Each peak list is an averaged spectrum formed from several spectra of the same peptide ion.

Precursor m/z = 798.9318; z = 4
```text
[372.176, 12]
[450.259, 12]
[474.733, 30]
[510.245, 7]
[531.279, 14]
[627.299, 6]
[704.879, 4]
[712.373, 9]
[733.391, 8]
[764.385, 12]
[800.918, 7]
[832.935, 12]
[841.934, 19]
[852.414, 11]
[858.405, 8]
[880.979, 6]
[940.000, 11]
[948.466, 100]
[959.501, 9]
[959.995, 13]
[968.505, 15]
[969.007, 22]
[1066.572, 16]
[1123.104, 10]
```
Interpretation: ELEVGALAAVGAHHDVLPVGPVLPSGGDAGIFK
Reliability: 90%
Other possibilities: none found
Chemical formula: C145H230N38O43
Explained intensity: 87%
Order not fixed by the main ion series: E1-E3, V4-L7, A8-L17, P18-V19, P21-V22, P24-S25, G26-K33
Marked peaks: 764.385: y8, 948.466: y10, 474.733: y10++, 531.279: y11++, 372.176: b3, 712.373: b7, 841.934: b17++, 940.000: b19++, 968.505: b20++, 1066.572: b22++, 1123.104: b23++, 510.245: b5-H2O, 832.935: b17-H2O++, 959.501: b20-H2O++, 450.259: internal-PVGPV, 959.995: b20-H2O++ isotope, 969.007: b20++ isotope

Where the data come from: Derived from Zea mays. Note that fragmentation was by CID.